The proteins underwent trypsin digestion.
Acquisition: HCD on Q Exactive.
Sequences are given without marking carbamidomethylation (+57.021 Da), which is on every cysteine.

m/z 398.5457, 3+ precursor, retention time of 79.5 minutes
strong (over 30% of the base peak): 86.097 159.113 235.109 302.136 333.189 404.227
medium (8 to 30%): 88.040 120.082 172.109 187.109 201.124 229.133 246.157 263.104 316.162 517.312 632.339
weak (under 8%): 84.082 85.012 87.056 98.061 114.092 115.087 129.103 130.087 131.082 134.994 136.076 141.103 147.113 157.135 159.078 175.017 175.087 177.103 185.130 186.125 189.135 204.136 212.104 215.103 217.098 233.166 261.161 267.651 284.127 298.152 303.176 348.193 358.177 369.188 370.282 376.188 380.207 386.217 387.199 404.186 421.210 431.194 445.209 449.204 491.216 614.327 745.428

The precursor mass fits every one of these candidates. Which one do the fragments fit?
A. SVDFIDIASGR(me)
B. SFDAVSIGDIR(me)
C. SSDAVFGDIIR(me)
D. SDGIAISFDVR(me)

The peptide is SVDFIDIASGR(me) (A).

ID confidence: 0.90
Ion assignments: y1 (189.14), y2 (246.16), y3 (333.19), y4 (404.23), y5 (517.31), y6 (632.34), y7 (745.43), b2 (187.11), b3 (302.14), b4 (449.20), y1-17 (172.11), y2-17 (229.13), y3-17 (316.16), y4-18 (386.22), y4-17 (387.20), y6-18 (614.33), b3-18 (284.13), b4-18 (431.19), a2 (159.11), a4 (421.21), AS-28 internal (131.08), IA-28 internal (157.14), AS internal (159.08), IA internal (185.13), VD internal (215.10), FI-28 internal (233.17), DF-28 internal (235.11), FI internal (261.16), DF internal (263.10), DFI internal (376.19), DFID internal (491.22), imm. L/I (86.10), imm. D (88.04), imm. F (120.08)